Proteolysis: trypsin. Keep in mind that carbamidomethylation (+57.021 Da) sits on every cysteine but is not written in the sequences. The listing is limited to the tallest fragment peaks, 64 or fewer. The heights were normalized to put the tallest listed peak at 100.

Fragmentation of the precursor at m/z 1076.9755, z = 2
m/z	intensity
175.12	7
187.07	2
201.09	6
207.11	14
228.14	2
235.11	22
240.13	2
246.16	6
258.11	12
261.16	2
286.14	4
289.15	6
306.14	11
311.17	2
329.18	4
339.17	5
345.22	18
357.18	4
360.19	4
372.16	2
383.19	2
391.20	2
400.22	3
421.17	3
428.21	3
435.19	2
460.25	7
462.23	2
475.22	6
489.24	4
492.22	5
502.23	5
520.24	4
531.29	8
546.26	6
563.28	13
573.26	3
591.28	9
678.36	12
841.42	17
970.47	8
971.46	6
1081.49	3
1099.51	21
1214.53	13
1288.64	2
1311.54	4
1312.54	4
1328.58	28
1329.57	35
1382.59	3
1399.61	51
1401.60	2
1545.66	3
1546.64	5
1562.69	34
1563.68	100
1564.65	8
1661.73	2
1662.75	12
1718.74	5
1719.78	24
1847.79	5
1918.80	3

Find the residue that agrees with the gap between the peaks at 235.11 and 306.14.
The residue matching the gap of 71.03 is alanine (A), residue mass 71.04.

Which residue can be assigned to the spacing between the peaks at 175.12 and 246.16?
The difference is 71.04, which corresponds to alanine (A), residue mass 71.04.

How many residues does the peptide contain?
19 residues in total.

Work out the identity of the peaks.
175.12: y1; 187.07: internal EG; 201.09: internal AE; 207.11: a2; 235.11: b2; 246.16: y2; 258.11: internal AEG; 286.14: internal EGV; 306.14: b3; 345.22: y3; 357.18: internal AEGV; 391.20: internal GVYA; 421.17: internal YAEG; 435.19: b4; 460.25: y4; 531.29: y5; 563.28: a6; 573.26: b6-H2O; 591.28: b6; 678.36: y6; 841.42: y7; 970.47: y8; 1081.49: y9-H2O; 1099.51: y9; 1214.53: y10; 1311.54: y11-NH3; 1312.54: b12; 1328.58: y11; 1382.59: y12-NH3; 1399.61: y12; 1545.66: y13-NH3; 1562.69: y13

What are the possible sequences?
AYAEGVYANDEEYFADVAR (prob. 0.99)

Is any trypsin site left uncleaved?
It has none.

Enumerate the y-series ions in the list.
y1, y2, y3, y4, y5, y6, y7, y8, y9, y10, y11, y12 and y13.

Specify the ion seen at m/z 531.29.
Peak at m/z 531.29, assigned y5: the last 5 residues (ADVAR), charge 1+.